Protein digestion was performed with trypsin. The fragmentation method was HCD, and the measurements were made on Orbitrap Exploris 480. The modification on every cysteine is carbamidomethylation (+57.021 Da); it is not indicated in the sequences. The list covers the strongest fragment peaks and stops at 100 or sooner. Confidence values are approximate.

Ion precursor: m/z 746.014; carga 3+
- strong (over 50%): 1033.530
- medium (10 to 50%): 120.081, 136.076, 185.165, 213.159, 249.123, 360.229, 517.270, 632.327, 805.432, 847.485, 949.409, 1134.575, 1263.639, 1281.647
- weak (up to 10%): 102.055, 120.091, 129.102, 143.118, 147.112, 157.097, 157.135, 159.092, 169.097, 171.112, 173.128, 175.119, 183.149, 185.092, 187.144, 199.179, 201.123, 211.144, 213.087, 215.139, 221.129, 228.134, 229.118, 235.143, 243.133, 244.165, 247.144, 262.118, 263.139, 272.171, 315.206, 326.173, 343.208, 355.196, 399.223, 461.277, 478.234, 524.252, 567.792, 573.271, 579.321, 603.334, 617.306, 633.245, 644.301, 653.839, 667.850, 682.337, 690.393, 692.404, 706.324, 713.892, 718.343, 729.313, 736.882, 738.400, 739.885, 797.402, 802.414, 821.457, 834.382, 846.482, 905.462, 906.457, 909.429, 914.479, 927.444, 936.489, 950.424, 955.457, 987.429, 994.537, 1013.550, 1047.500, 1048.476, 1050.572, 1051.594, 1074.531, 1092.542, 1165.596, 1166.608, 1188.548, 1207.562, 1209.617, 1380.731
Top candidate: IPIGDGTDGTFNVDQWM[Oxidation]EPK
Match probability: 0.90
Other candidates: none
Modified residues: oxidation on M17; Elemental formula: C98H146N24O34S; Calculated mass: 2235.0154 Da; Explained intensity: 14%; Precursor neutral mass: 2235.020 Da
Explained peaks:
102.06  imm. E
120.08  imm. F
129.10  y1-H2O
147.11  y1
159.09  imm. W
183.15  a2
211.14  b2
244.17  y2
355.20  y3-H2O
706.32  y5
834.38  y6
909.43  b10-H2O
927.44  b10
949.41  y7
1048.48  y8
1188.55  b12
Looks chimeric with: VGAPDGFGVSFLAPR (2+, m/z 745.39): b2 157.10, y1 175.12, b3 228.13, y2 272.17, y3 343.21, b7 644.30, y6 690.39, y8 846.48, y10 1050.57, y11 1165.60